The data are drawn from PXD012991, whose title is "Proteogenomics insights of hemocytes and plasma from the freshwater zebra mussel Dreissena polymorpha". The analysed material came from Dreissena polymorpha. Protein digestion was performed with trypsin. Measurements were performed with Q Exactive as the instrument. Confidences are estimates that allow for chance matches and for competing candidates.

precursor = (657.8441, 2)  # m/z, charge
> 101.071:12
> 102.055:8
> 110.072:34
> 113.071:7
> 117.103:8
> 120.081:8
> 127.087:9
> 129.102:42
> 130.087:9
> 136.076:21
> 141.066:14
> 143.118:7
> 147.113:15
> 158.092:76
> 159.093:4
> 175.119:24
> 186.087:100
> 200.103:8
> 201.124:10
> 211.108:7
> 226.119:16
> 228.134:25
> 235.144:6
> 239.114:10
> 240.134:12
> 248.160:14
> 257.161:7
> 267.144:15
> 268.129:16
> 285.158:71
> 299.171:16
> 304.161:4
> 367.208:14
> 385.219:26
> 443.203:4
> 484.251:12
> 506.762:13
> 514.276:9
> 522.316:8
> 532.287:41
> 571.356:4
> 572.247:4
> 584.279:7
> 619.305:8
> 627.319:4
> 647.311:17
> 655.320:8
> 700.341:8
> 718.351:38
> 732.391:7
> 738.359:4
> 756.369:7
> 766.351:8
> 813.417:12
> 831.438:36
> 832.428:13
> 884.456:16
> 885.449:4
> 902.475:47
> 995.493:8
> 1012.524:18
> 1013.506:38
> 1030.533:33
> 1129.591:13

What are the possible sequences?
NAVQAIADFHTK
Chance of being right: 99%

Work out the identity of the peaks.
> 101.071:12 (imm Q)
> 102.055:8 (?)
> 110.072:34 (imm H)
> 113.071:7 (?)
> 117.103:8 (?)
> 120.081:8 (imm F)
> 127.087:9 (?)
> 129.102:42 (y1-H2O)
> 130.087:9 (y1-NH3)
> 136.076:21 (?)
> 141.066:14 (?)
> 143.118:7 (?)
> 147.113:15 (y1)
> 158.092:76 (a2)
> 159.093:4 (?)
> 175.119:24 (?)
> 186.087:100 (b2)
> 200.103:8 (QA internal)
> 201.124:10 (?)
> 211.108:7 (?)
> 226.119:16 (?)
> 228.134:25 (VQ internal)
> 235.144:6 (?)
> 239.114:10 (HT internal)
> 240.134:12 (?)
> 248.160:14 (y2)
> 257.161:7 (a3)
> 267.144:15 (b3-H2O)
> 268.129:16 (b3-NH3)
> 285.158:71 (b3)
> 299.171:16 (AVQ internal)
> 304.161:4 (?)
> 367.208:14 (y3-H2O)
> 385.219:26 (y3)
> 443.203:4 (?)
> 484.251:12 (b5)
> 506.762:13 (y9-H2O++)
> 514.276:9 (y4-H2O)
> 522.316:8 (?)
> 532.287:41 (y4)
> 571.356:4 (?)
> 572.247:4 (?)
> 584.279:7 (?)
> 619.305:8 (?)
> 627.319:4 (?)
> 647.311:17 (y5)
> 655.320:8 (?)
> 700.341:8 (y6-H2O)
> 718.351:38 (y6)
> 732.391:7 (?)
> 738.359:4 (?)
> 756.369:7 (?)
> 766.351:8 (?)
> 813.417:12 (y7-H2O)
> 831.438:36 (y7)
> 832.428:13 (?)
> 884.456:16 (y8-H2O)
> 885.449:4 (y8-NH3)
> 902.475:47 (y8)
> 995.493:8 (?)
> 1012.524:18 (y9-H2O)
> 1013.506:38 (y9-NH3)
> 1030.533:33 (y9)
> 1129.591:13 (y10)

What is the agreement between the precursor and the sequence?
The theoretical value, m/z 657.8437, yields a relative error of +0.6 ppm.